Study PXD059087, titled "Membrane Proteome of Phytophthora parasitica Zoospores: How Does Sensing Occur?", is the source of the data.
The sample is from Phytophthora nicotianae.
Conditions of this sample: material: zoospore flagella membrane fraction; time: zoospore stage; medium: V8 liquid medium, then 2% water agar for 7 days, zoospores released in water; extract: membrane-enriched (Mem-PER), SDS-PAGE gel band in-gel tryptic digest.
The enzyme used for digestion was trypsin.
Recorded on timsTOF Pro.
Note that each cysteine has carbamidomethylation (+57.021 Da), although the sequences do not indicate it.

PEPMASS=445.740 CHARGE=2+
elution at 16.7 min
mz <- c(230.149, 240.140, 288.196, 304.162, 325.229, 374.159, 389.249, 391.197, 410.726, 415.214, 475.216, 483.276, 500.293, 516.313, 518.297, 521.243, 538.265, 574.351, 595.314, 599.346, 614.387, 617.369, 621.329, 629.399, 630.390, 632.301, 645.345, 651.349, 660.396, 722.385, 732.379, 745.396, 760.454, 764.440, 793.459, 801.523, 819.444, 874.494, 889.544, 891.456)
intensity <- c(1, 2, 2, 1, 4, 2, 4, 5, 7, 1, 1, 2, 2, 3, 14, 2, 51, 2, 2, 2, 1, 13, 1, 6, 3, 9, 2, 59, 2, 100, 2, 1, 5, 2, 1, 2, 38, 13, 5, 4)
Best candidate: APAIFSER
Match probability: 99%
Chemical formula: C40H63N11O12
Monoisotopic mass: 889.4658 Da
Bond coverage: 6 of 7
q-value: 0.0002
Protein: Small ribosomal subunit protein eS1 (AM587_10012785, W2JL72)
Position in protein: 34-41
Organism: Phytophthora nicotianae
Precursor neutral mass: 889.465 Da
Order taken from the database: E7-R8
Peaks accounted for:
- 240.140: b3
- 304.162: y2
- 391.197: y3
- 500.293: b5
- 521.243: y4-17
- 538.265: y4
- 651.349: y5
- 722.385: y6
- 819.444: y7